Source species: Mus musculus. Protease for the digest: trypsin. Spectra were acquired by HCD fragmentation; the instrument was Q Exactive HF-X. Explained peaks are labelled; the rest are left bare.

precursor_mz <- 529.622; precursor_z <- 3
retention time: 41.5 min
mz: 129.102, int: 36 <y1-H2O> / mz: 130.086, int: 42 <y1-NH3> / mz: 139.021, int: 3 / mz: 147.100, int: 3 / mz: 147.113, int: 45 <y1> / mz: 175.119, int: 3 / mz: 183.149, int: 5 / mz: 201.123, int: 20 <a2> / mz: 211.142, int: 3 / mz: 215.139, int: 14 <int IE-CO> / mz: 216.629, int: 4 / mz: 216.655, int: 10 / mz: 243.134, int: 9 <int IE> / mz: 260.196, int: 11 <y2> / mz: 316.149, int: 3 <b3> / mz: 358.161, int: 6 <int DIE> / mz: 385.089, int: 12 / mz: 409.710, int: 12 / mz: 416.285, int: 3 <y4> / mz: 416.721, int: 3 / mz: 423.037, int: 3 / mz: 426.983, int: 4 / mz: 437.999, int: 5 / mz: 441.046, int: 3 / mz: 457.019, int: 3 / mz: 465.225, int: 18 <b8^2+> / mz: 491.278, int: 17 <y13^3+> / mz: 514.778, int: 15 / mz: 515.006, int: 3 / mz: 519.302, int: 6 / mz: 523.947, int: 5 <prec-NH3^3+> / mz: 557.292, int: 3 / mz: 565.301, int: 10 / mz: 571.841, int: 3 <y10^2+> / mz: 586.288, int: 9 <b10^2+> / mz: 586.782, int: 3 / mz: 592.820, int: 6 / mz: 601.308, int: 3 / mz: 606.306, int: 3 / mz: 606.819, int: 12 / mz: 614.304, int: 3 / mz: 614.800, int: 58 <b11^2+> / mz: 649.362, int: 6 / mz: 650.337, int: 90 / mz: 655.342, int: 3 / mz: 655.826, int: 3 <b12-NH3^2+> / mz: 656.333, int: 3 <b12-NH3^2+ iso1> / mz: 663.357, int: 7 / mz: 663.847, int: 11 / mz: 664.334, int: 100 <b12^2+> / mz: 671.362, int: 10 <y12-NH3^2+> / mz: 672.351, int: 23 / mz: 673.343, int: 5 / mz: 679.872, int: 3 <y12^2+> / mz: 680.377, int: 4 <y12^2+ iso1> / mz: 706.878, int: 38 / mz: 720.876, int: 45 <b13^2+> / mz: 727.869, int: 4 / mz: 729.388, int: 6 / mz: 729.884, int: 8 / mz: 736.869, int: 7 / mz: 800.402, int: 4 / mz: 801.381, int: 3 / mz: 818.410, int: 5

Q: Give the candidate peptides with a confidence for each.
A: DISERGRDIEGVIK - 0.99